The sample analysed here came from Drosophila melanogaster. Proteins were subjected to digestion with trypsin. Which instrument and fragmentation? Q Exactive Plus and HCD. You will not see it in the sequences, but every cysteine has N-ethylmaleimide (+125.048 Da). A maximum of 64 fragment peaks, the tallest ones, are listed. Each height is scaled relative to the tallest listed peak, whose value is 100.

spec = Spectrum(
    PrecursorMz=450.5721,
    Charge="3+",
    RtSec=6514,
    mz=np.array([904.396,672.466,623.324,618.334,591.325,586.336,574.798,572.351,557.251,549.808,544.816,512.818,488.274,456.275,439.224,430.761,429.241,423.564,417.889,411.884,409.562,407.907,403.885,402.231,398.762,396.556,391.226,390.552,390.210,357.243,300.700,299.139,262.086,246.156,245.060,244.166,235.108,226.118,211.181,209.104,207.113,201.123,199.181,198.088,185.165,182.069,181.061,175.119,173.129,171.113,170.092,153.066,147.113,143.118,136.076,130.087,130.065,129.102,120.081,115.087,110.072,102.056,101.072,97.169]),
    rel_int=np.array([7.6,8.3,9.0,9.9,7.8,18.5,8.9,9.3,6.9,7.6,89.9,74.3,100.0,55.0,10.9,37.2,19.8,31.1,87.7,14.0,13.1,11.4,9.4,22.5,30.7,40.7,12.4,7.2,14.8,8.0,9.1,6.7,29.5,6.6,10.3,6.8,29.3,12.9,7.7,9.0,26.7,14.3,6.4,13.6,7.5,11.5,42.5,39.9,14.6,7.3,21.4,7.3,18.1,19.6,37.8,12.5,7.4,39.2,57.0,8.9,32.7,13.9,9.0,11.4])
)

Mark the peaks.
175.119 is y1, 198.088 is b2-64, 245.060 is b2-17, 262.086 is b2, 300.700 is y5(2+), 357.243 is y6(2+), 398.762 is y7-64(2+), 429.241 is precursor-64(3+), 430.761 is y7(2+), 456.275 is y8-64(2+), 488.274 is y8(2+), 512.818 is y9-64(2+), 544.816 is y9(2+), 586.336 is y10-64(2+), 618.334 is y10(2+)

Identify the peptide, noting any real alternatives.
NM(ox)LDM(ox)LGLVRR (very high)